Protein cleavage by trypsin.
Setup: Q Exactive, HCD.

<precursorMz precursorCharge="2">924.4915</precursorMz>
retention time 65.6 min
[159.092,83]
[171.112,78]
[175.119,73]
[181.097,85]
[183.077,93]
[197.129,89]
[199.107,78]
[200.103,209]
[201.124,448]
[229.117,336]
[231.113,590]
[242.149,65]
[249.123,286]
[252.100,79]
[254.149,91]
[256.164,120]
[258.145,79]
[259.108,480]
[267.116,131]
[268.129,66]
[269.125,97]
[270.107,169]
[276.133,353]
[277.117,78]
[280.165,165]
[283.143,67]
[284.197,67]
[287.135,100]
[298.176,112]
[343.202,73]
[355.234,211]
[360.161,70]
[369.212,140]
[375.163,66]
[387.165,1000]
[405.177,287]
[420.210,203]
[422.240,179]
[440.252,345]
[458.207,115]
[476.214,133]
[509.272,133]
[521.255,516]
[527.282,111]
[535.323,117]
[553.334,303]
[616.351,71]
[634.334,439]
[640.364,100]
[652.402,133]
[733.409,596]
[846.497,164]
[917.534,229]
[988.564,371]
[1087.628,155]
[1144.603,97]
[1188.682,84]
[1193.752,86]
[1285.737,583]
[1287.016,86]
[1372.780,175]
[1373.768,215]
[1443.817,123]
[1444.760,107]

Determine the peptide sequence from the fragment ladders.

A neutral mass of 1846.968 Da follows from the precursor at m/z 924.4915 with charge 2+.

y series read C-terminus first; origin at water plus a proton (19.018):
y? 420.210: +401.192 = a gap of unknown composition
y? 521.255: +101.045 = T
y? 634.334: +113.079 = L/I
y? 733.409: +99.075 = V
y? 846.497: +113.088 = L/I
y? 917.534: +71.037 = A
y? 988.564: +71.030 = A
y? 1087.628: +99.064 = V
y? 1188.682: +101.054 = T
y? 1285.737: +97.055 = P
y? 1372.780: +87.043 = S
y? 1443.817: +71.037 = A
Going from the last y ion to the whole peptide (MH+): 404.16 = a gap of unknown composition

b ions, from the N-terminus, starting at a proton (1.007):
b2 277.117: +276.110 = possibly E + F
b3 405.177: +128.060 = Q
b4 476.214: +71.037 = A

Sequence with mass gaps: (276.110 Da)QASPTVAALVLT(401.192 Da). Any L could be I.

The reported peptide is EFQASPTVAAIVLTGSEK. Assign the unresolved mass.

- EF: calculated 276.111, observed 276.110
- GSEK: calculated 401.191, observed 401.192
The peptide's calculated mass is 1846.968 Da.

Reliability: 0.99
What each peak is:
b3-H2O+ 387.17
y7+ 733.41
y13+ 1285.74
y5+ 521.26
b2-H2O+ 259.11
internal TV 201.12
y6+ 634.33
y10+ 988.56
internal FQ 276.13
internal PTVAA 440.25
internal PTVAAI 553.33
b3+ 405.18
a2+ 249.12
y9+ 917.53
internal VAAI 355.23
internal QA 200.10
y4+ 420.21
y14+ 1372.78
internal PTV-H2O 280.17
y8+ 846.50
y11+ 1087.63
internal PTVA 369.21
b4+ 476.21
y15+ 1443.82
internal AAI 256.16
y11-H2O++ 535.32
b4-H2O+ 458.21
internal PTV 298.18
internal QAS 287.14
internal QAS-H2O 269.13
internal PT-H2O 181.10
y12+ 1188.68
y2-H2O+ 258.15
b2+ 277.12
internal VA 171.11
internal PT 199.11
internal AIV 284.20
internal VAA 242.15